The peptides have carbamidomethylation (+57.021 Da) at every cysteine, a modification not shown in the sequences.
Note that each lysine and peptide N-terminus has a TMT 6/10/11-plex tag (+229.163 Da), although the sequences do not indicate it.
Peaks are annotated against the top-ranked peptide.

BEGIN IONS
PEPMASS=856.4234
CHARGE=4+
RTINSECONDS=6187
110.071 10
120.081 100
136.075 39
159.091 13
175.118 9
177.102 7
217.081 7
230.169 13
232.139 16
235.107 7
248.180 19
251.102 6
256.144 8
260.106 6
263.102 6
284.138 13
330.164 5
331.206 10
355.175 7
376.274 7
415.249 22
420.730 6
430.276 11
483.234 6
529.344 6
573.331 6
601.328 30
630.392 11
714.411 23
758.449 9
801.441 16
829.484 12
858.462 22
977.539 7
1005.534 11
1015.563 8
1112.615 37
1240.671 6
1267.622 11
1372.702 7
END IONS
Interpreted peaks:
mz,ion
120.081,imm(F)
136.075,imm(Y)
159.091,imm(W)
175.118,y1
217.081,internal SE
230.169,intact tag
232.139,y2
235.107,internal SF
256.144,internal PW-CO
260.106,internal MQ
263.102,internal FD
284.138,internal PW
330.164,internal SEI
331.206,y3
355.175,internal PWA
415.249,b2
430.276,y4
483.234,internal QPWA
529.344,y5
573.331,a3
601.328,b3
630.392,y6
714.411,b4
758.449,y7
801.441,b5
829.484,y8
858.462,b6
977.539,a7
1005.534,b7
1015.563,y9
1112.615,y10
1240.671,y11
1267.622,b9
Possible identities:
  GQWLSGFFDYGSFSEIMQPWAQTVVVGR with an M+1 precursor (fairly high, 95%)
Elemental formula: C157[13C]4H230N37[15N]O43S | Calculated mass: 3420.6804 Da | Matched intensity: 89% | Source protein: Acetyl-CoA carboxylase 1 (Acaca, Q5SWU9) | Species: Mus musculus | Stretches of unproven order: G1-Q2, F8-D9, Y10-M17

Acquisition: The analysed material came from Mus musculus. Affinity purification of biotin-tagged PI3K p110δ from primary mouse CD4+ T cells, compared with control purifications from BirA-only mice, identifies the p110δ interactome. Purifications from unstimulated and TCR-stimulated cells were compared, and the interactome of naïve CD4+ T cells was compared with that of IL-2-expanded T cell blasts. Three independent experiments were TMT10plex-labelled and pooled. Digestion protease: trypsin. Tandem mass spectra were obtained on Q Exactive Plus by means of HCD fragmentation.